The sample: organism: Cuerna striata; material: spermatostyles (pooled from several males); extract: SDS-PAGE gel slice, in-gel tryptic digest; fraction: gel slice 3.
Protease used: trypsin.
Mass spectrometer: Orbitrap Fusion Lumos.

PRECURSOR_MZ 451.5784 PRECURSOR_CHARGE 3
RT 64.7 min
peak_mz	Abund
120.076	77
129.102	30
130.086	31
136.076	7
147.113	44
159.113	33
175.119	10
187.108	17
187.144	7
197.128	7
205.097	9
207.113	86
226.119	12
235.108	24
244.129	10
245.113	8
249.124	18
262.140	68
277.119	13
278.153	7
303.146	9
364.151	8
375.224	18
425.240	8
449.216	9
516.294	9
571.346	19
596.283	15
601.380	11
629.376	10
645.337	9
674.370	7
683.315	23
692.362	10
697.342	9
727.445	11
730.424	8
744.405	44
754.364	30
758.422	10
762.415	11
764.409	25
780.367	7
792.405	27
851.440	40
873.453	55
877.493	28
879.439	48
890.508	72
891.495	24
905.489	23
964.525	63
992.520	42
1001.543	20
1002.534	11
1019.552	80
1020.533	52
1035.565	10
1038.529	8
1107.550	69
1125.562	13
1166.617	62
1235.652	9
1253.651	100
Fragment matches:
y1 147.113
y2 262.140
y3 375.224
y5 571.346
y6 727.445
y7 890.508
y8 1019.552
y9 1166.617
y10 1253.651
b2 187.108
b7 879.439
y1-18 129.102
y1-17 130.086
y2-18 244.129
y2-17 245.113
y8-18 1001.543
y8-17 1002.534
y10-18 1235.652
a2 159.113
a7 851.440
SFE internal 364.151
PVID internal 425.240
EYR internal 449.216
YRPV internal 516.294
FEYR internal 596.283
imm. Y 136.076
Match: VSFEYRPVIDK, very high, 99%
Modified residues: none | Molecular formula: C63H97N15O18 | Calculated mass: 1351.7136 Da | Mass error: -0.2 ppm | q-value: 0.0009 | Neutral mass: 1351.713 Da | Order taken from the database: none